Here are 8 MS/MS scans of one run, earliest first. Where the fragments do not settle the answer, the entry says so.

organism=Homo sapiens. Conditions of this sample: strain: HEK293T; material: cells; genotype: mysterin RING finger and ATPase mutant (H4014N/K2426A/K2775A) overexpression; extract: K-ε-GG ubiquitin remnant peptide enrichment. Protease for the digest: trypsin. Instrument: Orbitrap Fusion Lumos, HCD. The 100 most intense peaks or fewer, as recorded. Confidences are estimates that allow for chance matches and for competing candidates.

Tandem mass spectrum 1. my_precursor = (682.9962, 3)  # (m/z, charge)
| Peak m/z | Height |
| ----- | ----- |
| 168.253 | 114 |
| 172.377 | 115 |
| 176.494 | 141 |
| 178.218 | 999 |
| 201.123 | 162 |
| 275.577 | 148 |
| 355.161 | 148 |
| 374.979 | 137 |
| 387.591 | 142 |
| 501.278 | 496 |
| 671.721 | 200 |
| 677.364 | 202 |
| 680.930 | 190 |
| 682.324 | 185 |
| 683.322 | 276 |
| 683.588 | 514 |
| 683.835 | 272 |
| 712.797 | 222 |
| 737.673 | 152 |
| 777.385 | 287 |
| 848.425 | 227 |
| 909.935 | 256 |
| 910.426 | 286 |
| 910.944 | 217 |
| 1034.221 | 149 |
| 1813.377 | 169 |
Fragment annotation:
| m/z | ion |
|---|---|
| 501.278 | y5 |
| 777.385 | y7 +FE |
| 848.425 | y8 +A |
| 909.935 | y17^2 |
| 201.123 | a2 |
| 355.161 | int PADA |
Best match: VEPADASGTEK(+114.04)AFEPATGR
ID confidence: 60%
Could also be: other (40%)
Precursor neutral mass: 2045.967 Da

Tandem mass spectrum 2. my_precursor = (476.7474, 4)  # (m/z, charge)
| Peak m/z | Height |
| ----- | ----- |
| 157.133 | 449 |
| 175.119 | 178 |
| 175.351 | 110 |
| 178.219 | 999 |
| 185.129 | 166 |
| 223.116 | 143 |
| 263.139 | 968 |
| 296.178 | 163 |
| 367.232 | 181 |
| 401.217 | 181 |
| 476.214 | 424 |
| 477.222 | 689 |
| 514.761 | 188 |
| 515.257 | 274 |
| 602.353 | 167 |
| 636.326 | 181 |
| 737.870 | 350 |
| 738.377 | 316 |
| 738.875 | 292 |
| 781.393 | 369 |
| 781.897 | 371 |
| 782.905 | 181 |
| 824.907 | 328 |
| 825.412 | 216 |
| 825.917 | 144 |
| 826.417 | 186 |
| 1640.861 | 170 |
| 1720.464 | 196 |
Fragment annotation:
| m/z | ion |
|---|---|
| 175.119 | y1 +R |
| 514.761 | y7^2 |
| 737.870 | y10^2 +GFK(+114.04) |
| 781.393 | y11^2 +S |
| 824.907 | y12^2 +S |
| 185.129 | b2 +AL |
| 157.133 | a2 |
| 738.377 | y10^2+i |
| 738.875 | y10^2+2i |
| 781.897 | y11^2+i |
| 825.412 | y12^2+i |
| 825.917 | y12^2+2i |
| 826.417 | y12^2+3i |
Best match: ALASSGFK(+114.04)YLEYERR
ID confidence: 90%
Monoisotopic mass: 1902.9588 Da
Backbone bonds with an ion: 6 of 14
From protein: Interferon regulatory factor 2-binding protein 1 (IRF2BP1, Q8IU81)
Position in protein: 307-321
Precursor neutral mass: 1902.960 Da

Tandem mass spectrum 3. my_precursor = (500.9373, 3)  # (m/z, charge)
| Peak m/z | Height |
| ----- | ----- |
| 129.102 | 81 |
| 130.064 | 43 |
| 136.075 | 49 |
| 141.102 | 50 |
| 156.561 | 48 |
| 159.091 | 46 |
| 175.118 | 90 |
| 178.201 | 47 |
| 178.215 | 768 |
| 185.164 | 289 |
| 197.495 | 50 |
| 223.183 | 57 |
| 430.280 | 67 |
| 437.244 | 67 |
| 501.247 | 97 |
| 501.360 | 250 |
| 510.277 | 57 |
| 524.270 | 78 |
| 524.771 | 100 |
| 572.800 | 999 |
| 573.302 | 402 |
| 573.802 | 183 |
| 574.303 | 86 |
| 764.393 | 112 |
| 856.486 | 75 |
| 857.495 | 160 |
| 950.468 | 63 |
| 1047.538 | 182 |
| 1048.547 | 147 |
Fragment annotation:
| m/z | ion |
|---|---|
| 175.118 | y1 +R |
| 764.393 | y5 |
| 950.468 | y6 +W |
| 1047.538 | y7 +P |
| 524.270 | y7^2 |
| 572.800 | y8^2 +P |
| 185.164 | a2 |
| 159.091 | imm(W) |
| 524.771 | y7^2+i |
| 573.302 | y8^2+i |
| 573.802 | y8^2+2i |
| 574.303 | y8^2+3i |
| 1048.547 | y7+i |
Best match: LVGSPPWK(+114.04)EAFR
ID confidence: 90%
Monoisotopic mass: 1499.7885 Da
Backbone bonds with an ion: 5 of 11
From protein: RPA-interacting protein (RPAIN, Q86UA6)
Position in protein: 15-26
Precursor neutral mass: 1499.790 Da

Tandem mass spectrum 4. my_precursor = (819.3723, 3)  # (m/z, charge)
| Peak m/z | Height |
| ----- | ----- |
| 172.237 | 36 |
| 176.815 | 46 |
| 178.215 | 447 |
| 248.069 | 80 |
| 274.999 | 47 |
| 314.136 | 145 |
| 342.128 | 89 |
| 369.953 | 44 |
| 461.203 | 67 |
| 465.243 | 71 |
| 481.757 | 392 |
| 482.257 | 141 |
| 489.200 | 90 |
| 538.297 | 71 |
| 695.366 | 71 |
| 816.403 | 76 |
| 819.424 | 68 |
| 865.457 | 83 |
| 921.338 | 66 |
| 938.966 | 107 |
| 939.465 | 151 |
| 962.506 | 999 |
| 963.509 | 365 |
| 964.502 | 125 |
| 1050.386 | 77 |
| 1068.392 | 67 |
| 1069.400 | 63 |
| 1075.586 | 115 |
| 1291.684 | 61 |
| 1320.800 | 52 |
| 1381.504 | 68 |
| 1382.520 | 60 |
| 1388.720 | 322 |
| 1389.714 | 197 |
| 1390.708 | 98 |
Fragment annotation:
| m/z | ion |
|---|---|
| 465.243 | y4 |
| 865.457 | y7 +GTK(+114.04) |
| 962.506 | y8 +P |
| 481.757 | y8^2 |
| 1075.586 | y9 +I |
| 538.297 | y9^2 |
| 1291.684 | y11 +TD |
| 1388.720 | y12 +P |
| 938.966 | y16^2 |
| 248.069 | b2 +SC(+57.02) |
| 921.338 | b9 |
| 1068.392 | b10 +F |
| 1381.504 | b13 +PTD |
| 1050.386 | b10-18 |
| 314.136 | int TPD |
| 342.128 | int PDE |
| 461.203 | int FPTD |
| 489.200 | int PDEF |
| 482.257 | y8^2+i |
| 939.465 | y16^2+i |
| 963.509 | y8+i |
| 1069.400 | b10+i |
| 1389.714 | y12+i |
| 1390.708 | y12+2i |
Best match: SC(+57.02)GSSTPDEFPTDIPGTK(+114.04)GNFK
ID confidence: 90%
Monoisotopic mass: 2455.0962 Da
Backbone bonds with an ion: 9 of 21
From protein: Eukaryotic translation initiation factor 2 subunit 3 (EIF2S3, P41091)
Position in protein: 104-125
Precursor neutral mass: 2455.095 Da

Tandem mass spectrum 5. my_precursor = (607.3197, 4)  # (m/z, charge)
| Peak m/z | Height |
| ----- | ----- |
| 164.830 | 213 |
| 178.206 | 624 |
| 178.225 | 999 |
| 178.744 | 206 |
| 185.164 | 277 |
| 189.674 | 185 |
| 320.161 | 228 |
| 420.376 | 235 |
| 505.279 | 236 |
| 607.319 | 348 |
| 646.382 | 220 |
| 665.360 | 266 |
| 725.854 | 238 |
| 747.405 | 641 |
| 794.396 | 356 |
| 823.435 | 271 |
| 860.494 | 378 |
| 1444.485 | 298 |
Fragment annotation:
| m/z | ion |
|---|---|
| 665.360 | y6 |
| 794.396 | y7 +E |
| 505.279 | b5 |
| 747.405 | b7 +LE |
| 860.494 | b8 +I |
| 725.854 | y12-17^2 |
| 607.319 | prec^4 |
Best match: KFGATLEIVTDK(+114.04)SQEGSQFVK
ID confidence: 90%
Monoisotopic mass: 2425.2489 Da
Backbone bonds with an ion: 5 of 20
From protein: Eukaryotic peptide chain release factor subunit 1 (ETF1, P62495)
Position in protein: 384-404
Precursor neutral mass: 2425.250 Da

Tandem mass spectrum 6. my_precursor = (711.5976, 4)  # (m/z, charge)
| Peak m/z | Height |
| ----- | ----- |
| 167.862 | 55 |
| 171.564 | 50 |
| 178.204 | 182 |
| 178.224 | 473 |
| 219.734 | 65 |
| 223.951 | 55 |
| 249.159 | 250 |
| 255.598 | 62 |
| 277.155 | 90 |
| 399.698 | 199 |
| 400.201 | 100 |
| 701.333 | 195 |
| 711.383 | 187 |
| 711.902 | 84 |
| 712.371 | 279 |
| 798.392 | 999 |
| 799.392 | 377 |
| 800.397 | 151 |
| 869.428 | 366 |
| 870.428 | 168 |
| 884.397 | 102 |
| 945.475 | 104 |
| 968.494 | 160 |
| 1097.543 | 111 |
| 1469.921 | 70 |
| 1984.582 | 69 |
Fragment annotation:
| m/z | ion |
|---|---|
| 701.333 | y5 |
| 798.392 | y6 +P |
| 399.698 | y6^2 |
| 869.428 | y7 +A |
| 968.494 | y8 +V |
| 1097.543 | y9 +E |
| 884.397 | y15^2 |
| 277.155 | b2 +YL |
| 945.475 | b8-18 |
| 249.159 | a2 |
| 400.201 | y6^2+i |
| 799.392 | y6+i |
| 800.397 | y6+2i |
| 870.428 | y7+i |
Best match: YLAK(+114.04)NSATLFSASDYEVAPPEYHR
ID confidence: 90%
Monoisotopic mass: 2842.3562 Da
Backbone bonds with an ion: 7 of 23
From protein: Mortality factor 4-like protein 1 (MORF4L1, Q9UBU8)
Position in protein: 336-359
Precursor neutral mass: 2842.361 Da

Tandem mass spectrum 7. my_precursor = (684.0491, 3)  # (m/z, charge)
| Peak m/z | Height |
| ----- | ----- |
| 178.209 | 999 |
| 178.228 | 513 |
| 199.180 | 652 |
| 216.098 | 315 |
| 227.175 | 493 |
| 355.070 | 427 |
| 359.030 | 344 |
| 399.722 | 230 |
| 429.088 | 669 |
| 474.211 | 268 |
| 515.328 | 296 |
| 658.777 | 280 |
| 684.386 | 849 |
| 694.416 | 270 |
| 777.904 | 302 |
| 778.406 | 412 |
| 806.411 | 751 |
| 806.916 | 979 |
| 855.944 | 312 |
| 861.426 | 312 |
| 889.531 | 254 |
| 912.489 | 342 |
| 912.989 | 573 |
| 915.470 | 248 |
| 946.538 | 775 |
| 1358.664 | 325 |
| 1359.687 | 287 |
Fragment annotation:
| m/z | ion |
|---|---|
| 1358.664 | y12 |
| 777.904 | y14^2 +PV |
| 806.411 | y15^2 +G |
| 855.944 | y16^2 +V |
| 912.489 | y17^2 +L |
| 227.175 | b2 +IL |
| 199.180 | a2 |
| 778.406 | y14^2+i |
| 806.916 | y15^2+i |
| 912.989 | y17^2+i |
Best match: ILLVGPVGSGKSSFFNSVK(+114.04)
ID confidence: 60%
Could also be: ILLVGPVGSGK(+114.04)SSFFNSVK (30%)
Same sequence; the site is what is uncertain.
From protein: Interferon-induced protein 44-like (IFI44L, Q53G44)
Position in protein: 200-218
Precursor neutral mass: 2049.125 Da

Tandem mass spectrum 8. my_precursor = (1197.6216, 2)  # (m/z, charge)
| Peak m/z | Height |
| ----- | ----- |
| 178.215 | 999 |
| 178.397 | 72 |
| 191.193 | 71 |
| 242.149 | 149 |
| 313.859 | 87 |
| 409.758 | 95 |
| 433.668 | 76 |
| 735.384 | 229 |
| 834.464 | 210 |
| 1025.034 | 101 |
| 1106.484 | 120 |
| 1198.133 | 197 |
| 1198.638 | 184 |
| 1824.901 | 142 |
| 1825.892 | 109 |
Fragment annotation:
| m/z | ion |
|---|---|
| 735.384 | y7 |
| 834.464 | y8 +V |
| 1824.901 | y15 |
| 242.149 | b3 +AVA |
| 1106.484 | b10 |
| 1825.892 | y15+i |
Best match: AVASQLDC(+57.02)NFLK(+114.04)VVSSSIVDK
ID confidence: 90%
Monoisotopic mass: 2393.2261 Da
Backbone bonds with an ion: 5 of 20
From protein: 26S proteasome regulatory subunit 10B (PSMC6, P62333)
Position in protein: 186-206
Precursor neutral mass: 2393.229 Da